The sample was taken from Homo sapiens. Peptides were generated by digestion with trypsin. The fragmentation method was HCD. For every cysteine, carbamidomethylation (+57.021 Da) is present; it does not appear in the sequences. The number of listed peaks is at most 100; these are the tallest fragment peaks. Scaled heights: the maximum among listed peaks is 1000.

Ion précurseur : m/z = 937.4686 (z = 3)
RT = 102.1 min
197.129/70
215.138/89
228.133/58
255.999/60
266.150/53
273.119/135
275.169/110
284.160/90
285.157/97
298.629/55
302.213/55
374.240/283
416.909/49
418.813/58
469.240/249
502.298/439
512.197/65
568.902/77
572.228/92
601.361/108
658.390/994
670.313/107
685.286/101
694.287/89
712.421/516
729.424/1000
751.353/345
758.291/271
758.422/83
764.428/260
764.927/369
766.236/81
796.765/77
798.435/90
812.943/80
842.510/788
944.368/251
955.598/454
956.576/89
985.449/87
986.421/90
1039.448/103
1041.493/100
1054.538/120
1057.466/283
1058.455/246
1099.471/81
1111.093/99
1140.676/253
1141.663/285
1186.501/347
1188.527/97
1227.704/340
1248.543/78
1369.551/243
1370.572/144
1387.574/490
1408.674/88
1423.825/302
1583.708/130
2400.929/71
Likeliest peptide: AAGAGEDADWLEGGSPVSGQLLAGVQVQK (prob. 99%)
Mods: none; Molecular formula: C121H192N34O43; Calculated mass: 2809.3883 Da; Precursor error: -1.5 ppm; Source protein: Structure-specific endonuclease subunit SLX4 (SLX4, Q8IY92); Residues: 870-898; Measured neutral mass: 2809.384 Da; Order not shown by the fragments: A1-D7, A8-D9, G13-S15, P16-V17, G19-Q20, Q28-K29
Peak identities:
* 197.129 = int(PV)
* 228.133 = int(VQ)
* 266.150 = int(SPV-H2O)
* 273.119 = int(SGQ)
* 275.169 = y2
* 284.160 = int(SPV)
* 285.157 = int(GVQ)
* 374.240 = y3
* 469.240 = int(PVSGQ)
* 502.298 = y4
* 572.228 = b7
* 601.361 = y5
* 658.390 = y6
* 712.421 = y14++
* 729.424 = y7
* 758.291 = b9
* 812.943 = y17++
* 842.510 = y8
* 944.368 = b10
* 955.598 = y9
* 1039.448 = b11-H2O
* 1057.466 = b11
* 1111.093 = y22-H2O++
* 1140.676 = y11
* 1186.501 = b12
* 1227.704 = y12
* 1369.551 = b15-H2O
* 1387.574 = b15
* 1423.825 = y14
* 1583.708 = b17